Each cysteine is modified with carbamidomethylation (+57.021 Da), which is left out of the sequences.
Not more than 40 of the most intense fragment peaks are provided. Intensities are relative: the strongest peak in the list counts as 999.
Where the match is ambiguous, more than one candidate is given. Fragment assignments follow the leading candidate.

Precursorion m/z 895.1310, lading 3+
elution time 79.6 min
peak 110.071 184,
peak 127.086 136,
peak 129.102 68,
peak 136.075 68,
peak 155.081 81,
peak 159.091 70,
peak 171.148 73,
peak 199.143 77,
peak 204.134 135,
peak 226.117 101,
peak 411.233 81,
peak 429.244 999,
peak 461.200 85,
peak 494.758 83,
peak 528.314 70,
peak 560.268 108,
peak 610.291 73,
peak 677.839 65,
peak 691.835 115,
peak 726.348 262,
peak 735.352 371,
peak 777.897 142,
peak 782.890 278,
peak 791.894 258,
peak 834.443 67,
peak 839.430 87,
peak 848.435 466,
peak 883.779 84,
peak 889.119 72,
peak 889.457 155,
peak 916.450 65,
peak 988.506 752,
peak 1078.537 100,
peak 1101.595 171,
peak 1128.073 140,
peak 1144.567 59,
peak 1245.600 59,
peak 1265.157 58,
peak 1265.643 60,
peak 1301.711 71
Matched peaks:
- imm. H, 110.071
- a2+, 127.086
- y1-H2O+, 129.102
- imm. Y, 136.075
- b2+, 155.081
- y2+, 204.134
- internal PQ, 226.117
- y4-H2O+, 411.233
- y4+, 429.244
- internal PAEY, 461.200
- y9++, 494.758
- y5+, 528.314
- internal PAEYV, 560.268
- b13++, 691.835
- b14-H2O++, 726.348
- b14++, 735.352
- b15-H2O++, 782.890
- b15++, 791.894
- b16-H2O++, 839.430
- b16++, 848.435
- p-H2O+++, 889.119
- p-NH3+++, 889.457
- b9+, 916.450
- y9+, 988.506
- b20++, 1078.537
- y10+, 1101.595
- b21++, 1128.073
- b11+, 1144.567
- b12+, 1245.600
- y23++, 1265.157
- y12+, 1301.711
First choice: GPGPEELHVEVTHSILPAEYVPQGK
Assignment confidence: highly likely
PTMs: none | Monoisotopic mass: 2682.3653 Da | Cleavages seen: 11 of 24 | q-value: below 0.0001 | Precursor neutral mass: 2682.371 Da | Residues whose order the peaks leave open: G1-P2, G3-V9, E10-V11, P17-Y20, P22-Q23, G24-K25

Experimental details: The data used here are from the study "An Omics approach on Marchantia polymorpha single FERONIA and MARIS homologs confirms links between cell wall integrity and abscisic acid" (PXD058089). Material from Marchantia polymorpha was analysed. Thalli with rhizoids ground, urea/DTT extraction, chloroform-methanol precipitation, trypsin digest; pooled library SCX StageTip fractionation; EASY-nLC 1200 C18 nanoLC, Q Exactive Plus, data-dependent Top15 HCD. Experimental condition: run type: fraction series; material: thallus with rhizoids; pooled conditions: Tak-1, Tak-2, Mpfer-1, Mpmri-1; extract: strong cation exchange fractionation; fraction: SCX fraction 8. The peptides come from proteins digested with trypsin. Peptides were fragmented with HCD and the spectra were recorded on Q Exactive Plus.